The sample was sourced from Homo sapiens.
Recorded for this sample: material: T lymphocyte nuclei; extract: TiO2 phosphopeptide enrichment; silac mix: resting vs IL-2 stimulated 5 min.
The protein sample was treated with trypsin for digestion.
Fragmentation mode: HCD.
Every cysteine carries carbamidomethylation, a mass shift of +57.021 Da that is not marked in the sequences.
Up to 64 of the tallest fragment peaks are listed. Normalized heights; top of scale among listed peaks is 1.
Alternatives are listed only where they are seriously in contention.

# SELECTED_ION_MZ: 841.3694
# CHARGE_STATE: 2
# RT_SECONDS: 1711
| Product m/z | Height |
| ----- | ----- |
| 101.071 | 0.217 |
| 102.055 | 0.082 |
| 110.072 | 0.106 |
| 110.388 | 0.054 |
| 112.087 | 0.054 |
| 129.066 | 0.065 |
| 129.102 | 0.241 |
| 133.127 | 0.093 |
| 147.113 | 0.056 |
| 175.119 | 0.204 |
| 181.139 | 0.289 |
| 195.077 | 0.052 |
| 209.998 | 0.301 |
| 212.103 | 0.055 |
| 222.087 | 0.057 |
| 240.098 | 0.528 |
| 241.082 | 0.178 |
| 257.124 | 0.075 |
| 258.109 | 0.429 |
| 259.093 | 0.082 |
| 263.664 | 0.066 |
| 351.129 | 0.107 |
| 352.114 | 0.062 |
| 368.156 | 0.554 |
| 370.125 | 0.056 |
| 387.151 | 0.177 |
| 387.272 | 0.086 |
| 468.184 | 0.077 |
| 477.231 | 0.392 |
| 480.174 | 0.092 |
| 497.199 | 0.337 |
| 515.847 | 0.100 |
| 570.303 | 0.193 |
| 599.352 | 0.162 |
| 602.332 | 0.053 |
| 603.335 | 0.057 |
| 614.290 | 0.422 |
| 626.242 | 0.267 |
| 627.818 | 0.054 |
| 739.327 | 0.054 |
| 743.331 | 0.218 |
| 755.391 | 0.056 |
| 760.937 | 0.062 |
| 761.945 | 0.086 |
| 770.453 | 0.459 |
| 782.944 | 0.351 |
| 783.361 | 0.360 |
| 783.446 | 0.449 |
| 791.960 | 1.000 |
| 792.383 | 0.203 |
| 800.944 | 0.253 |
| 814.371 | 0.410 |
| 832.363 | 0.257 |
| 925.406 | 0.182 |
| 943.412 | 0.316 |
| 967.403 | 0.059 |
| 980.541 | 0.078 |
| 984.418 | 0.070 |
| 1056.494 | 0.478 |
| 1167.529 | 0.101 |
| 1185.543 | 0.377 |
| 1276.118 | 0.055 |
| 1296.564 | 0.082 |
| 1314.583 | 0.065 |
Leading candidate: [Gln->pyro-Glu]-QQQEELEAEHGTGDK
Confidence in the match: 99%
Chemical formula: C68H104N20O30; Error: +0.9 ppm; Matched intensity: 55%; Bonds covered: 10 of 14; Protein: Bystin (BYSL, Q13895); Species: Homo sapiens; Precursor neutral mass: 1680.724 Da; Residues the ladder does not order: Q1-Q2, G11-D14
Annotation:
mz,ion
147.11,y1 +K
477.23,y5
614.29,y6 +H
743.33,y7 +E
814.37,y8 +A
943.41,y9 +E
1056.49,y10 +L
1185.54,y11 +E
1314.58,y12 +E
240.10,b2 +[Gln->pyro-Glu]-QQ
368.16,b3 +Q
497.20,b4 +E
626.24,b5 +E
739.33,b6 +L
129.10,y1-18
925.41,y9-18
1167.53,y11-18
1296.56,y12-18
222.09,b2-18
351.13,b3-17
480.17,b4-17
212.10,a2
832.36,parent-18(2+)
241.08,internal EE-18
257.12,internal QQ
258.11,internal QE
259.09,internal EE
387.15,internal QEE
101.07,imm Q
102.06,imm E
110.07,imm H